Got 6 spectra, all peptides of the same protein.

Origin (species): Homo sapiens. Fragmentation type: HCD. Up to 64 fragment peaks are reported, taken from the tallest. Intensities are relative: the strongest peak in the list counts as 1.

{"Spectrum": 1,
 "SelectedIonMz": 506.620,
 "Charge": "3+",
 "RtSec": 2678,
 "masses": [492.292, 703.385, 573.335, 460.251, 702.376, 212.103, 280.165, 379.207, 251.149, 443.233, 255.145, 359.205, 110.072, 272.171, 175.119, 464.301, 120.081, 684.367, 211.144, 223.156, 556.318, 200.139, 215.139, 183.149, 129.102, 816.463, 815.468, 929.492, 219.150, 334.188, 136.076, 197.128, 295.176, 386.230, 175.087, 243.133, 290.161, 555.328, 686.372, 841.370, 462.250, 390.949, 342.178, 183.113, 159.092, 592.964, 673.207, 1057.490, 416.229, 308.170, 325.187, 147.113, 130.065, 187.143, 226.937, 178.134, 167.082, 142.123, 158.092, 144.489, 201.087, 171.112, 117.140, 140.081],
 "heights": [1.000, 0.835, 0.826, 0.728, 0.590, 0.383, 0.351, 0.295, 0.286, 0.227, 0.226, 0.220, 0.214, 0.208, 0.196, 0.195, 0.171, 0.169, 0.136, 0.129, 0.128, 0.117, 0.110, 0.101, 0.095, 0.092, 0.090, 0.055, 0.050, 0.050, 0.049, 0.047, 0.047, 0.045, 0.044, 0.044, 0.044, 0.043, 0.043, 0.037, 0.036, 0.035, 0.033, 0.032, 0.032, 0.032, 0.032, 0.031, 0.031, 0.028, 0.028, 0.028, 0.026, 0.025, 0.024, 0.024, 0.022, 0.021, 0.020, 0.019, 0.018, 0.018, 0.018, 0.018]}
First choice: HLGALPNIELTSPR - 0.99
Peak labels: 110.072 is immonium H; 158.092 is y1-NH3; 171.112 is int(LG); 175.119 is y1; 183.149 is int(LP-CO); 187.143 is int(LT-CO); 197.128 is int(LT-H2O); 211.144 is int(LP); 212.103 is int(PN); 215.139 is int(LT); 223.156 is a2; 243.133 is int(IE); 251.149 is b2; 255.145 is y2-NH3; 272.171 is y2; 290.161 is b3-H2O; 295.176 is b6^2+; 308.170 is b3; 325.187 is int(LPN); 342.178 is y3-NH3; 359.205 is y3; 379.207 is b4; 460.251 is y4; 492.292 is b5; 555.328 is y5-H2O; 573.335 is y5; 684.367 is y6-H2O; 702.376 is y6; 703.385 is b7; 815.468 is y7; 816.463 is b8; 929.492 is y8

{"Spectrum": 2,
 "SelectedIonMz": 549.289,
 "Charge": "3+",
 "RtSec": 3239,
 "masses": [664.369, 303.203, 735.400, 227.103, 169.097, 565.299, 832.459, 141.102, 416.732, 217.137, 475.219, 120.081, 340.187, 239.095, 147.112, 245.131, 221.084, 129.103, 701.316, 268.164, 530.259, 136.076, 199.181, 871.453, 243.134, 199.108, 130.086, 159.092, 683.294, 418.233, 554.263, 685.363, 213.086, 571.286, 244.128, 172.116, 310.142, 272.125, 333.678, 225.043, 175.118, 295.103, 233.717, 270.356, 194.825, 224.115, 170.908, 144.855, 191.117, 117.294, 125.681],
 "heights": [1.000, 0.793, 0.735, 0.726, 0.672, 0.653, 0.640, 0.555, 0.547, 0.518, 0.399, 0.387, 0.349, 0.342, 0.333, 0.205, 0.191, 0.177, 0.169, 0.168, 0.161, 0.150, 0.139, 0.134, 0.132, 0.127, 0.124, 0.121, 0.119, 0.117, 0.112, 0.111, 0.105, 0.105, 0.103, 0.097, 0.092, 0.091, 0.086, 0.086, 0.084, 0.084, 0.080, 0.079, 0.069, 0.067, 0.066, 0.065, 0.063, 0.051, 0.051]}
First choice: MLETPELPAVFDGVK - 0.99
Peak labels: 120.081 is immonium F; 129.103 is y1-H2O; 130.086 is y1-NH3; 141.102 is int(PA-CO); 147.112 is y1; 169.097 is int(PA); 199.108 is int(TP); 217.137 is a2; 227.103 is int(PE); 243.134 is int(LE); 245.131 is b2; 268.164 is int(PAV); 272.125 is int(DGV); 303.203 is y3; 340.187 is int(PEL); 416.732 is y8^2+; 418.233 is y4; 475.219 is b4; 530.259 is int(PAVFD); 554.263 is b5-H2O; 565.299 is y5; 664.369 is y6; 701.316 is b6; 735.400 is y7; 832.459 is y8

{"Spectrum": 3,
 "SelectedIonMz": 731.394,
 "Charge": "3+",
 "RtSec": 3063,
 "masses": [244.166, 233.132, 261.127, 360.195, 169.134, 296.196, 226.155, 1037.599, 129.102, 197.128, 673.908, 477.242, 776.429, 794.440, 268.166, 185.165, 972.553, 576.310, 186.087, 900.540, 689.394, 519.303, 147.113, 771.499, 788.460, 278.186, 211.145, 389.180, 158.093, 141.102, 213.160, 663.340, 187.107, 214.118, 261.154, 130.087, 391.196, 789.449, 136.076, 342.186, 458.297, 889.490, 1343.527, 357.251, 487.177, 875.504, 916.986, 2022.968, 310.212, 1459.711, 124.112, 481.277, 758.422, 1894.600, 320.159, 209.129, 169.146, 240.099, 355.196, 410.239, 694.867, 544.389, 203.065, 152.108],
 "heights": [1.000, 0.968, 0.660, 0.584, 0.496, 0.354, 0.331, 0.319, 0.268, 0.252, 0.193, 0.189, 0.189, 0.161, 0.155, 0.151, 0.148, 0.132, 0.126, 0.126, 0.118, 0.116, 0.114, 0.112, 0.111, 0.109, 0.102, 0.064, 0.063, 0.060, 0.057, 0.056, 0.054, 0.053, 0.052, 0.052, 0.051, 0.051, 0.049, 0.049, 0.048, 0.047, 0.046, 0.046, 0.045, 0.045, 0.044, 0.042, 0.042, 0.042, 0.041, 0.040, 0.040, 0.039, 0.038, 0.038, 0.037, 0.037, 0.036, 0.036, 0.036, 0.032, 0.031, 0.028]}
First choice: M[Oxidation]LVNAADDPLVHESLLTIPK - 0.99
Peak labels: 129.102 is y1-H2O; 130.087 is y1-NH3; 147.113 is y1; 158.093 is int(NA-CO); 185.165 is int(LV-CO); 186.087 is int(NA); 197.128 is b2-CH4SO; 211.145 is int(PL); 213.160 is int(LV); 214.118 is int(VN); 226.155 is y2-H2O; 233.132 is a2; 244.166 is y2; 261.127 is b2; 296.196 is b3-CH4SO; 310.212 is int(PLV); 342.186 is b3-H2O; 357.251 is y3; 360.195 is b3; 410.239 is b4-CH4SO; 458.297 is y4; 481.277 is b5-CH4SO; 519.303 is y9^2+; 576.310 is int(PLVHE); 673.908 is y12^2+; 771.499 is y7; 900.540 is y8; 916.986 is y17^2+; 1037.599 is y9

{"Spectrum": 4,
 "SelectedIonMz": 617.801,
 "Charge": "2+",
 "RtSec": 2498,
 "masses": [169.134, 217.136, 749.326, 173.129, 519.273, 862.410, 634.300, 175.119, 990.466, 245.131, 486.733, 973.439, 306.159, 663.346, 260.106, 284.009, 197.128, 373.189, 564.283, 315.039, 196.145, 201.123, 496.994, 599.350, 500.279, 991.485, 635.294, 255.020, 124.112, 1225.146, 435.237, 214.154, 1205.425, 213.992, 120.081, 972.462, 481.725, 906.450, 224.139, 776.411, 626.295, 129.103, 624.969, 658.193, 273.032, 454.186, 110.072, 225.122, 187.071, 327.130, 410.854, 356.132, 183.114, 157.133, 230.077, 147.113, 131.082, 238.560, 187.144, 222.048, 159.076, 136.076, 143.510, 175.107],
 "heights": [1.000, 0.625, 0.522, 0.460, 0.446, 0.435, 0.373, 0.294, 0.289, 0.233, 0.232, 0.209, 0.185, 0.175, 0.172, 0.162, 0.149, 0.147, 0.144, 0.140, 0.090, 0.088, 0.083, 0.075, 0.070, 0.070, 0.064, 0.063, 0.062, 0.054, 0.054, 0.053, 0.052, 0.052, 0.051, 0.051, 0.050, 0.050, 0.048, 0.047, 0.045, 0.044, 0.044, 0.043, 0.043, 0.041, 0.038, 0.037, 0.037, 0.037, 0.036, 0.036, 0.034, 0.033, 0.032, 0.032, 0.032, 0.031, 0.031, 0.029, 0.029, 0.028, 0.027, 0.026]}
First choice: LMQIDDNVMR - 0.99
Peak labels: 175.119 is y1; 217.136 is a2; 230.077 is int(DN); 245.131 is b2; 260.106 is int(MQ); 306.159 is y2; 373.189 is b3; 486.733 is y8-H2O^2+; 519.273 is y4; 634.300 is y5; 749.326 is y6; 862.410 is y7; 972.462 is y8-H2O; 973.439 is y8-NH3; 990.466 is y8

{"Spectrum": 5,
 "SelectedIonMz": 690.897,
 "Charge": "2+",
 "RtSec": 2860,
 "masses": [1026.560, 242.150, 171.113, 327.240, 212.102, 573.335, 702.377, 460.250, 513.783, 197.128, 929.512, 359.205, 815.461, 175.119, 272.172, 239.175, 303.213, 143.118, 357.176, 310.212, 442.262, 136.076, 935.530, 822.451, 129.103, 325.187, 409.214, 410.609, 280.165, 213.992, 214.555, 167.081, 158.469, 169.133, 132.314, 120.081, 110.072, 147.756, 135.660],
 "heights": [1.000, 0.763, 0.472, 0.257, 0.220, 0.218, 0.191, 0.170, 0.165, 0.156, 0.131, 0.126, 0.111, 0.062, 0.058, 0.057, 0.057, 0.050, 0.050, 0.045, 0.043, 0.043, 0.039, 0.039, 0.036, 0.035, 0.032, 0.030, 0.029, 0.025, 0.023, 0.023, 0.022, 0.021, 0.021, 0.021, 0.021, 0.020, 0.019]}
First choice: LGALPNIELTSPR - 0.99
Peak labels: 143.118 is a2; 171.113 is b2; 175.119 is y1; 212.102 is int(PN); 242.150 is b3; 272.172 is y2; 325.187 is int(LPN); 357.176 is int(NIE); 359.205 is y3; 460.250 is y4; 513.783 is y9^2+; 573.335 is y5; 702.377 is y6; 815.461 is y7; 929.512 is y8; 1026.560 is y9

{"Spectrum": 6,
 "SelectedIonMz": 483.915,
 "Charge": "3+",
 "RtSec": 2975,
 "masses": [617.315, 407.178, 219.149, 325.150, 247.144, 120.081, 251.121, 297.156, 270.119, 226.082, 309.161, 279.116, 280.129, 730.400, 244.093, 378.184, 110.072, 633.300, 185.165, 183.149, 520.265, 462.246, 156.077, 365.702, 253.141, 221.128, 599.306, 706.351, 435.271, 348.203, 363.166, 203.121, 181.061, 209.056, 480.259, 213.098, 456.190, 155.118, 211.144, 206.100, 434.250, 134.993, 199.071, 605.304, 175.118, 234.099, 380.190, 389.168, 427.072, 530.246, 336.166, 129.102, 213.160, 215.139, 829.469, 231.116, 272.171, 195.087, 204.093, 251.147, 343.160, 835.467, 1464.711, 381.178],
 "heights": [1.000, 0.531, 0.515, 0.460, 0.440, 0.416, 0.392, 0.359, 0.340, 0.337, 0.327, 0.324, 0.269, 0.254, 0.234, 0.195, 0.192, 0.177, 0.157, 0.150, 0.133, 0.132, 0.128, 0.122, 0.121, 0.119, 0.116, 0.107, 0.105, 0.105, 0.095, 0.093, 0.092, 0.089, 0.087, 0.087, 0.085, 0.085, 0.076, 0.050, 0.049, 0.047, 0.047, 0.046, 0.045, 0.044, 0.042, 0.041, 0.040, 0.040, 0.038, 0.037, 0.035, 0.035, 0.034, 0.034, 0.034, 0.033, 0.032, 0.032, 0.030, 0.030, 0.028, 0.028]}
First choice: ENVMFVLPLHGGH - 0.99
Peak labels: 110.072 is immonium H; 120.081 is immonium F; 156.077 is y1; 183.149 is int(LP-CO); 185.165 is int(VL-CO); 195.087 is y2-H2O; 203.121 is int(VM-CO); 204.093 is y4^2+; 211.144 is int(LP); 213.098 is y2; 213.160 is int(VL); 219.149 is int(FV-CO); 226.082 is b2-H2O; 231.116 is int(VM); 244.093 is b2; 247.144 is int(FV); 251.121 is int(MF-CO); 270.119 is y3; 279.116 is int(MF); 309.161 is y6^2+; 325.150 is b3-H2O; 343.160 is b3; 348.203 is int(PLH); 365.702 is y7^2+; 378.184 is int(VMF); 389.168 is y4-H2O; 407.178 is y4; 456.190 is b4-H2O; 462.246 is int(PLHGG); 520.265 is y5; 617.315 is y6; 730.400 is y7; 829.469 is y8

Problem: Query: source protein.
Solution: Monoacylglycerol lipase ABHD2 (ABHD2, P08910).

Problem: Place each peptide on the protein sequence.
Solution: MLETPELPAVFDGVK (4-18), HLGALPNIELTSPR (162-175), LGALPNIELTSPR (163-175), LMQIDDNVMR (300-309), MLVNAADDPLVHESLLTIPK (338-357), ENVMFVLPLHGGH (364-376).

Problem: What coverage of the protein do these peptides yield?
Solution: 72/425 residues (17%).